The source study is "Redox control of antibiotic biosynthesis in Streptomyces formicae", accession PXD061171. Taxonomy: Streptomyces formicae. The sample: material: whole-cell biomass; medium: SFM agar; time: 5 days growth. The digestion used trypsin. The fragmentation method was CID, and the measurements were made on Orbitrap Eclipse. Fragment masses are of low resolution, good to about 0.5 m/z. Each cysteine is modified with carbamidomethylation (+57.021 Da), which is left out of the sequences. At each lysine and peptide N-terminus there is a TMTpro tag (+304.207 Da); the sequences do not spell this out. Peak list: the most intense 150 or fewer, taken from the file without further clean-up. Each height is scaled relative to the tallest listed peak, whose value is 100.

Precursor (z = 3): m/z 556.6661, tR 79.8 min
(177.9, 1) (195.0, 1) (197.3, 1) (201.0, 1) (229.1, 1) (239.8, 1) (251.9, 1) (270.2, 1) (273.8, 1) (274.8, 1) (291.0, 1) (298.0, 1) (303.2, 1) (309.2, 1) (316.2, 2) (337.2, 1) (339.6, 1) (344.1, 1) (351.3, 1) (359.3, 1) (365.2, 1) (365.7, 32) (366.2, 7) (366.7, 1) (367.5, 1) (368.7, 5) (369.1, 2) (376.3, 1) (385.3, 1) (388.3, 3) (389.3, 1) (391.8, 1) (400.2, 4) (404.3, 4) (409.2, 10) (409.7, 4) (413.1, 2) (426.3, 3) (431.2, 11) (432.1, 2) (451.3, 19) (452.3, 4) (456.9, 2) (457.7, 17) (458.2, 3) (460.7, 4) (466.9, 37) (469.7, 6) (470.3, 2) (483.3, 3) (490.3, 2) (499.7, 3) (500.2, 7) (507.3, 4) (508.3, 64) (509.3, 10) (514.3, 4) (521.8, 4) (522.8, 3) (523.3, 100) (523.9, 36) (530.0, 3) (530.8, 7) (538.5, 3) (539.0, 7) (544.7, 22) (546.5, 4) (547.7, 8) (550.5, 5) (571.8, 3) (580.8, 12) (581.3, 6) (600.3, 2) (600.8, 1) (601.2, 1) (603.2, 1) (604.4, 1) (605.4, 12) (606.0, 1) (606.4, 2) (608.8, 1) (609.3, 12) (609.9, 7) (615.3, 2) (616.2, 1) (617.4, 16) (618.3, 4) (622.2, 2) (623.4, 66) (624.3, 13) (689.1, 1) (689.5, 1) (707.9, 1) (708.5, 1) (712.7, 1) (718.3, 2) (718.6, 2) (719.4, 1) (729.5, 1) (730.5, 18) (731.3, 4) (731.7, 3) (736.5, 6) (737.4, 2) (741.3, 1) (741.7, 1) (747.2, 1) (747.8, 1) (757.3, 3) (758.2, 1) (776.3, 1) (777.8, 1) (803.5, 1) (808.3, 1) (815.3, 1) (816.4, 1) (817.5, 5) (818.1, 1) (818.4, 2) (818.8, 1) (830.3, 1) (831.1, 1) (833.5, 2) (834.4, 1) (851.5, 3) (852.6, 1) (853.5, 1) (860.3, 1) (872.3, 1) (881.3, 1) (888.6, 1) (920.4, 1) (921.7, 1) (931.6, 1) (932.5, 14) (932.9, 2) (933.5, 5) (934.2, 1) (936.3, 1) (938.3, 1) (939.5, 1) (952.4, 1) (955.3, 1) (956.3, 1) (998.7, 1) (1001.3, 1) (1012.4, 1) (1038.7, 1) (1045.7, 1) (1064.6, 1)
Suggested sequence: VAAALSDLDGK (prob. 0.99)
PTMs: only the fixed ones; Monoisotopic mass: 1666.9751 Da; Protein match: N-acetylglucosamine-6P-responsive transcriptional repressor NagC, ROK family (KY5_0415, A0A291Q1N2); Location: 98-108; Organism: Streptomyces formicae; Measured neutral mass: 1666.976 Da
Labelled peaks: 451.3 -> y1, 508.3 -> y2, 623.4 -> y3, 736.5 -> y4, 368.7 -> y4 2+, 851.5 -> y5, 426.3 -> y5 2+, 469.7 -> y6 2+, 404.3 -> b1, 546.5 -> b3, 617.4 -> b4, 730.5 -> b5, 365.7 -> b5 2+, 817.5 -> b6, 409.2 -> b6 2+, 932.5 -> b7, 466.9 -> b7 2+, 523.3 -> b8 2+, 580.8 -> b9 2+, 609.3 -> b10 2+, 605.4 -> y3-H2O, 457.7 -> b7-H2O 2+, 514.3 -> b8-H2O 2+, 452.3 -> y1 13C, 509.3 -> y2 13C, 618.3 -> b4 13C, 624.3 -> y3 13C, 731.3 -> b5 13C, 737.4 -> y4 13C, 852.6 -> y5 13C